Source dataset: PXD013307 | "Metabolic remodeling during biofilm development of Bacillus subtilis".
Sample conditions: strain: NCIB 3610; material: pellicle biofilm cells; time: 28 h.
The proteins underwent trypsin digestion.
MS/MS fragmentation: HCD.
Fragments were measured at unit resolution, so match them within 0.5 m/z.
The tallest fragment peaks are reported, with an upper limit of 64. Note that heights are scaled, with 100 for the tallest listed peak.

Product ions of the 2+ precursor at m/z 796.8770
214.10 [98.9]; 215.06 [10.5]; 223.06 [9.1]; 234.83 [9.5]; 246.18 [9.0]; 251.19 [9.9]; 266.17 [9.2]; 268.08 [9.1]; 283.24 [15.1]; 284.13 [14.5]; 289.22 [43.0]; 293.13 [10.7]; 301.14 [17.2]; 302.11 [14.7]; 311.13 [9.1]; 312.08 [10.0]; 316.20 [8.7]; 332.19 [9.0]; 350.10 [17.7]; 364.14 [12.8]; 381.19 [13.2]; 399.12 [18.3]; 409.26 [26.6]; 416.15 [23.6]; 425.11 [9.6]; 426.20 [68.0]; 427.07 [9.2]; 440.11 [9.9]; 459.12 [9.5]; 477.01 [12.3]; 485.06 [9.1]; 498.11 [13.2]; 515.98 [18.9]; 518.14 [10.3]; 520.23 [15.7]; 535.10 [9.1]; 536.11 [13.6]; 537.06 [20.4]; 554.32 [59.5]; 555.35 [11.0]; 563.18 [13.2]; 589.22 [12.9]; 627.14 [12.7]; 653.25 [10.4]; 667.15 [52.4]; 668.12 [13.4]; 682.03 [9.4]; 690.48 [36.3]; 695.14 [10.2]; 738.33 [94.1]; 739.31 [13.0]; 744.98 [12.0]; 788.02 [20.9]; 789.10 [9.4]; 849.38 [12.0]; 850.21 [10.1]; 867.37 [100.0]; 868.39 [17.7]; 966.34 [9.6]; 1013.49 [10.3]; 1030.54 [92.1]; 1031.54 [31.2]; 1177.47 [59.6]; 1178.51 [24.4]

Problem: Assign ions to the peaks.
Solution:
214.10	b(2)
289.22	y(2)
301.14	b(3)
399.12	b(4)-NH3
416.15	b(4)
426.20	y(3)
427.07	y(3) M+1
515.98	y(8)^2
554.32	y(4)
555.35	y(4) M+1
563.18	b(5)
589.22	y(9)^2
667.15	y(5)
668.12	y(5) M+1
690.48	y(11)^2
738.33	y(6)
739.31	y(6) M+1
788.02	parent-H2O^2
849.38	y(7)-H2O
867.37	y(7)
868.39	y(7) M+1
1013.49	y(8)-NH3
1030.54	y(8)
1031.54	y(8) M+1
1177.47	y(9)
1178.51	y(9) M+1

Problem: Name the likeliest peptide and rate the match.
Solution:
  NVSDFYEALQHNR [0.99]

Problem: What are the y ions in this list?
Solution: y2, y3, y4, y5, y6, y7, y8, y9 and y11.

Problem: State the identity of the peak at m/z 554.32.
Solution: m/z 554.32 is labelled y(4), which refers to the last 4 residues (QHNR), charge 1+.

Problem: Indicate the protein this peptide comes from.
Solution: Cell division topological determinant MinJ (minJ, O34375), residues 338 to 350.

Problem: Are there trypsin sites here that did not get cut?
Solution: There are none.